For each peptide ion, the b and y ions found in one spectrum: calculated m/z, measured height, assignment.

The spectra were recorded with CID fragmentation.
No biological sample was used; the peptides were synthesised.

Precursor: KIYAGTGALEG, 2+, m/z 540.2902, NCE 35
[502.774,100] b10^2+;
[875.499,49] b9;
[446.225,37] y5;
[476.287,26] b4;
[675.331,19] y8;
[405.250,16] b3;
[634.356,15] b6;
[762.414,15] b8;
[438.253,13] b9^2+;
[533.308,13] b5;
[604.294,12] y7;
[205.082,9] y2;
[838.394,7] y9;
[242.186,6] b2;
[318.166,6] y3;
[691.377,6] b7;
[951.478,6] y10;
[267.158,3] b5^2+;
[381.711,3] b8^2+;
[389.203,3] y4

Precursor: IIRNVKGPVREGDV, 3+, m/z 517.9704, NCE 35
[478.762,100] y9^2+;
[828.421,83] y8;
[596.388,57] b5;
[724.483,57] b6;
[391.256,29] b7^2+;
[717.912,25] b13^2+;
[771.400,25] y7;
[386.203,24] y7^2+;
[414.714,21] y8^2+;
[362.745,14] b6^2+;
[575.278,12] y5;
[663.368,12] y12^2+;
[497.319,11] b4;
[674.347,11] y6;
[781.504,9] b7;
[719.910,8] y13^2+;
[383.277,7] b3;
[227.175,4] b2;
[567.367,4] b10^2+;
[660.399,4] b12^2+;
[419.177,3] y4;
[439.782,3] b8^2+;
[489.316,3] b9^2+;
[585.317,3] y11^2+;
[631.888,3] b11^2+;
[233.113,1] y2;
[956.516,1] y9

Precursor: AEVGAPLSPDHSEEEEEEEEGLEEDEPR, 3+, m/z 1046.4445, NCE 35
[1355.560,100] y23^2+;
[944.432,60] y8;
[774.326,53] y6;
[1433.581,52] b26^2+;
[1182.504,40] b22^2+;
[1097.451,38] b20^2+;
[1247.025,37] b23^2+;
[1073.475,28] y9;
[1419.639,23] b14;
[1032.929,22] b19^2+;
[1202.517,22] y10;
[887.411,21] y7;
[645.284,20] y5;
[1250.491,20] y21^2+;
[1311.546,16] b24^2+;
[1206.975,15] y20^2+;
[903.887,14] b17^2+;
[968.408,14] b18^2+;
[924.369,12] y15^2+;
[1369.060,12] b25^2+;
[1391.078,12] y24^2+;
[725.383,11] b8;
[1331.560,11] y11;
[988.890,10] y16^2+;
[1125.961,10] b21^2+;
[638.351,9] b7;
[937.463,9] b10;
[1548.681,9] b15;
[839.366,8] b16^2+;
[1074.521,8] b11;
[516.241,7] y4;
[1290.596,7] b13;
[401.214,6] y3;
[795.326,6] y13^2+;
[1100.935,6] y18^2+;
[1307.033,6] y22^2+;
[428.214,5] b5;
[710.323,5] b14^2+;
[1460.602,5] y12;
[1482.107,5] b27^2+;
[525.267,4] b6;
[601.762,4] y10^2+;
[822.436,4] b9;
[859.847,4] y14^2+;
[1469.123,4] y26^2+;
[1847.730,4] y15;
[666.284,3] y11^2+;
[1158.449,3] y19^2+;
[1589.645,3] y13;
[1677.724,3] b16;
[1806.766,3] b17;
[357.177,2] b4;
[537.241,2] y9^2+;
[581.280,2] b12^2+;
[730.805,2] y12^2+;
[1161.553,2] b12;
[1533.645,2] y27^2+;
[1935.809,2] b18;
[323.146,1] y5^2+;
[472.720,1] y8^2+;
[1718.688,1] y14

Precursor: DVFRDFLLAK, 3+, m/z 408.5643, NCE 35
[505.295,100] y8^2+;
[331.234,18] y3;
[390.687,14] b6^2+;
[215.103,8] b2;
[444.318,8] y4;
[539.290,6] b9^2+;
[554.829,6] y9^2+;
[362.171,5] b3;
[431.761,5] y7^2+;
[447.229,5] b7^2+;
[317.153,3] b5^2+;
[147.113,2] y1;
[218.150,2] y2;
[259.640,2] b4^2+;
[503.771,2] b8^2+;
[780.367,2] b6;
[222.663,1] y4^2+;
[296.197,1] y5^2+;
[706.413,1] y6

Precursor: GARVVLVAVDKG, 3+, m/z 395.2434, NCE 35
[348.232,100] b7^2+;
[489.267,83] y5;
[384.235,81] b4;
[418.230,57] y4;
[294.671,45] y6^2+;
[596.388,35] b6;
[245.137,29] y5^2+;
[298.698,21] b6^2+;
[319.161,18] y3;
[695.456,18] b7;
[433.285,16] b9^2+;
[588.335,15] y6;
[483.304,13] b5;
[554.846,9] b11^2+;
[285.167,7] b3;
[351.213,7] y7^2+;
[143.087,6] b3^2+;
[528.332,6] y10^2+;
[209.618,4] y4^2+;
[242.156,4] b5^2+;
[766.493,4] b8;
[129.066,2] b2;
[204.134,1] y2;
[701.419,1] y7

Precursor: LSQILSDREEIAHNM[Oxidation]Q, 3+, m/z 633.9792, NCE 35
[729.836,100] y12^2+;
[786.378,75] y13^2+;
[673.294,69] y11^2+;
[850.407,59] y14^2+;
[877.431,50] b15^2+;
[893.923,36] y15^2+;
[616.251,22] y5;
[555.350,18] b5;
[586.301,14] b10^2+;
[442.266,12] b4;
[329.182,8] b3;
[803.913,8] b14^2+;
[521.780,5] b9^2+;
[545.214,5] y4;
[572.264,4] y9^2+;
[201.123,3] b2;
[408.155,3] y3;
[642.382,3] b6;
[678.362,3] b12^2+;
[746.891,3] b13^2+;
[757.409,3] b7;
[858.377,3] y7;
[294.112,2] y2;
[457.259,2] b8^2+;
[642.843,2] b11^2+;
[1171.595,2] b10;
[365.171,1] y6^2+;
[987.420,1] y8;
[1042.553,1] b9

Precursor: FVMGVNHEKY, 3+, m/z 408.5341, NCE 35
[489.229,100] y8^2+;
[247.144,9] b2;
[538.763,8] y9^2+;
[423.709,5] y7^2+;
[220.113,2] y3^2+

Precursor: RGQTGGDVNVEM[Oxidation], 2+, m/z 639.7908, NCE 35
[984.486,100] b10;
[1113.528,56] b11;
[295.096,35] y2;
[771.374,34] b8;
[508.207,24] y4;
[885.417,24] b9;
[607.276,19] y5;
[557.279,14] b6;
[394.164,12] y3;
[492.746,11] b10^2+;
[672.306,8] b7;
[443.236,7] b4;
[342.188,4] b3;
[836.345,3] y8;
[937.393,3] y9;
[500.258,2] b5;
[779.324,2] y7;
[214.130,1] b2;
[722.303,1] y6

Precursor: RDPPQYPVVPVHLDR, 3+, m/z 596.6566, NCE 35
[736.410,100] y6;
[516.303,58] y9^2+;
[757.363,50] b6;
[526.780,45] b9^2+;
[369.188,39] b3;
[758.917,37] y13^2+;
[427.711,26] b7^2+;
[477.246,20] b8^2+;
[1031.600,20] y9;
[953.484,19] b8;
[835.478,17] y7;
[1052.552,17] b9;
[272.135,15] b2;
[418.243,14] y7^2+;
[540.289,10] y4;
[379.185,8] b6^2+;
[934.547,7] y8;
[403.230,6] y3;
[270.648,5] y4^2+;
[639.357,5] y5;
[575.306,4] b10^2+;
[297.653,3] b5^2+;
[466.241,3] b4;
[693.370,3] b12^2+;
[807.425,3] b14^2+;
[749.912,2] b13^2+;
[175.119,1] y1;
[854.416,1] b7

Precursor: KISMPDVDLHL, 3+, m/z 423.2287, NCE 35
[497.272,100] y4;
[404.714,86] y7^2+;
[460.259,68] b4;
[386.207,62] b7^2+;
[672.339,51] b6;
[298.674,39] y5^2+;
[596.340,37] y5;
[382.245,33] y3;
[336.673,28] b6^2+;
[568.792,19] b10^2+;
[132.102,16] y1;
[443.721,11] b8^2+;
[711.367,10] y6;
[242.186,6] b2;
[329.218,6] b3;
[808.420,6] y7;
[279.159,5] b5^2+;
[470.234,5] y8^2+;
[269.161,4] y2;
[249.140,3] y4^2+;
[570.292,3] y10^2+;
[500.263,2] b9^2+;
[513.750,2] y9^2+;
[230.633,1] b4^2+;
[557.312,1] b5;
[771.407,1] b7

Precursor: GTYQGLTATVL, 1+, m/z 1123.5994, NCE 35
[992.505,100] b10;
[802.467,26] y8;
[792.389,18] b8;
[893.436,18] b9;
[721.352,9] b7;
[620.304,6] b6;
[965.530,3] y9

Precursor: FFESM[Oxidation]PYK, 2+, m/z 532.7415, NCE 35
[770.339,100] y6;
[295.144,30] b2;
[641.296,27] y5;
[407.229,13] y3;
[424.187,8] b3;
[917.407,8] y7;
[918.370,7] b7;
[658.254,5] b5;
[511.219,3] b4;
[554.264,3] y4;
[277.636,1] y4^2+;
[385.673,1] y6^2+

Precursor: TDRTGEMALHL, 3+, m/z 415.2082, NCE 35
[453.282,100] y4;
[396.171,81] b7^2+;
[584.323,69] y5;
[382.245,56] y3;
[330.651,50] b6^2+;
[514.271,44] y9^2+;
[660.295,44] b6;
[292.665,38] y5^2+;
[556.761,31] b10^2+;
[571.785,31] y10^2+;
[227.145,25] y4^2+;
[431.690,19] b8^2+;
[531.252,19] b5;
[266.130,12] b5^2+;
[269.161,12] y2;
[373.183,12] b3;
[474.231,12] b4;
[187.095,6] b3^2+;
[217.082,6] b2;
[385.697,6] y7^2+;
[488.232,6] b9^2+

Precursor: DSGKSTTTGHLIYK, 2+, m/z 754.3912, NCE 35
[696.878,100] y13^2+;
[1120.600,76] y10;
[681.338,47] b13^2+;
[653.362,38] y12^2+;
[1033.568,35] y9;
[1198.606,35] b12;
[730.425,30] y6;
[599.807,25] b12^2+;
[932.520,24] y8;
[310.176,22] y2;
[673.403,21] y5;
[1085.522,21] b11;
[831.472,19] y7;
[624.851,15] y11^2+;
[475.215,11] b5;
[543.265,11] b11^2+;
[486.723,9] b10^2+;
[677.310,9] b7;
[972.438,9] b10;
[1361.670,8] b13;
[423.260,6] y3;
[388.183,5] b4;
[536.344,5] y4;
[576.262,5] b6;
[778.358,3] b8;
[835.379,3] b9;
[260.088,2] b3;
[418.193,2] b9^2+;
[517.287,1] y9^2+